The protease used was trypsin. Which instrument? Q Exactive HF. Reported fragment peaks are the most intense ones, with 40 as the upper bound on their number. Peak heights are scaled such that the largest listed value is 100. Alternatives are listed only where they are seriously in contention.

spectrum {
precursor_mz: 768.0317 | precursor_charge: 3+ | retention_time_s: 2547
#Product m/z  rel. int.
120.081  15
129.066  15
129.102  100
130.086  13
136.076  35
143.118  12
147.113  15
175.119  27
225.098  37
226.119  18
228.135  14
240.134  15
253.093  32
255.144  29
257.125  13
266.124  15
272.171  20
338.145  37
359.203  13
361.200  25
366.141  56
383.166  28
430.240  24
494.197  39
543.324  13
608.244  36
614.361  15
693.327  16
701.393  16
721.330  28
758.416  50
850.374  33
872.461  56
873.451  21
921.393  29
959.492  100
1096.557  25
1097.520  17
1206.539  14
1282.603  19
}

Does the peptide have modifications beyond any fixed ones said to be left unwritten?
Yes. Modification list: acetylation on the N-terminus.

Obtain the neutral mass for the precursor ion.
It is 2301.073 Da, since (m/z − 1.00728) × 3 gives that value.

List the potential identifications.
(ac)-ADHQNLEAVADHSNGSAIASPR
Estimated probability: 99%

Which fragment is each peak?
y10 959.49; y9 872.46; b3 366.14; y8 758.42; b4 494.20; a3 338.15; internal HS 225.10; b5 608.24; b7 850.37; internal DH 253.09; y2-NH3 255.14; b6 721.33; y1 175.12; y11 1096.56; y4 430.24; y2 272.17; y13 1282.60; y7 701.39; a6 693.33; y6 614.36; internal HQ 266.12; internal NL 228.14; b11 1206.54; y3 359.20; y5 543.32

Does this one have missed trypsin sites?
None were missed.